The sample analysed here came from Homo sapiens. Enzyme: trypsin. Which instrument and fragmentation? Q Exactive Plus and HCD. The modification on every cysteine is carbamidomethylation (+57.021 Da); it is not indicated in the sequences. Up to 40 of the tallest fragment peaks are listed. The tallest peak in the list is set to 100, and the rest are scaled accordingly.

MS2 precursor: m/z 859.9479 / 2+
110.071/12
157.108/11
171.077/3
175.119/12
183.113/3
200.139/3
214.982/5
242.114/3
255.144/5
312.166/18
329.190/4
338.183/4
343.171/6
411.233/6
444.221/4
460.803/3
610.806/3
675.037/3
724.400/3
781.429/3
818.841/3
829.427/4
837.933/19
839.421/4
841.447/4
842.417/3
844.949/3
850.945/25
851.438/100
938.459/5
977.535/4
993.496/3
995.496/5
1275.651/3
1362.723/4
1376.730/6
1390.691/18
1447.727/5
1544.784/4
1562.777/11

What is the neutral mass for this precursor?
1717.881 Da, found by subtracting 1.00728 from the m/z and multiplying the difference by 2.

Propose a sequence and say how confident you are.
RGETGPSGPVGPAGAVGPR, probability 99%

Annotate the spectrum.
157.108: y1-H2O
175.119: y1
242.114: GPS internal
255.144: y2-NH3
312.166: y3-NH3
329.190: y3
343.171: b3
411.233: y4-NH3
444.221: b4
610.806: b14^2+
724.400: y8
781.429: y9
850.945: parent-H2O^2+
851.438: parent-NH3^2+
938.459: b10
977.535: y11
995.496: b11
1376.730: y16
1390.691: b16
1447.727: b17
1544.784: b18
1562.777: y18